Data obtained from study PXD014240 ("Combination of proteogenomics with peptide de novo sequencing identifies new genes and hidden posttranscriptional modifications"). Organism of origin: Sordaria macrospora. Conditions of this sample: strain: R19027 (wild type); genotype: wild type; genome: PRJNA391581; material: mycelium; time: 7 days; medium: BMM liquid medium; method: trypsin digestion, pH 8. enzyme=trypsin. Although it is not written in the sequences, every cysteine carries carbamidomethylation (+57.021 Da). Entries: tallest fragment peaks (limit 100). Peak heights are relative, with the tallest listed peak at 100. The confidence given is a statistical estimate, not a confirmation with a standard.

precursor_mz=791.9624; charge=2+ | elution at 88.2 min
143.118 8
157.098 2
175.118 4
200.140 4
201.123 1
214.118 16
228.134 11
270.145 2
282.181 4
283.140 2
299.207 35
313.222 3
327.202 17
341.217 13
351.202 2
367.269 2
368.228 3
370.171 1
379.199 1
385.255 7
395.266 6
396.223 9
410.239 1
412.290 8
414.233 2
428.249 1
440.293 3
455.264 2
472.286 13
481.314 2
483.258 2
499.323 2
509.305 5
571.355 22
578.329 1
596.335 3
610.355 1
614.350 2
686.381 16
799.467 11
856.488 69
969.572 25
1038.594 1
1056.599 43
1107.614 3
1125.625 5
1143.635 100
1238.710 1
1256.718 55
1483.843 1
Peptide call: VGGILSSLGLDVSPLR [0.99]
Chemical formula: C70H123N19O22 | Precursor mass error: +0.8 ppm | Cleavages seen: 14 of 15 | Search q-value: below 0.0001 | Source protein: Uncharacterized protein (SMACR_05055, A0A8S8ZWZ1) | Protein positions: 173-188 | Precursor neutral mass: 1581.910 Da | Residues whose order the peaks leave open: P14-L15
Labelled peaks: y1 = 175.118; y3 = 385.255; y4 = 472.286; y5 = 571.355; y6 = 686.381; y7 = 799.467; y8 = 856.488; y9 = 969.572; y10 = 1056.599; y11 = 1143.635; y12 = 1256.718; y15 = 1483.843; b2 = 157.098; b3 = 214.118; b4 = 327.202; b7 = 614.350; y3-NH3 = 368.228; y4-NH3 = 455.264; y10-H2O = 1038.594; y11-H2O = 1125.625; y12-H2O = 1238.710; b6-H2O = 509.305; b7-H2O = 596.335; a4 = 299.207; internal-LS = 201.123; internal-GGI = 228.134; internal-GGIL = 341.217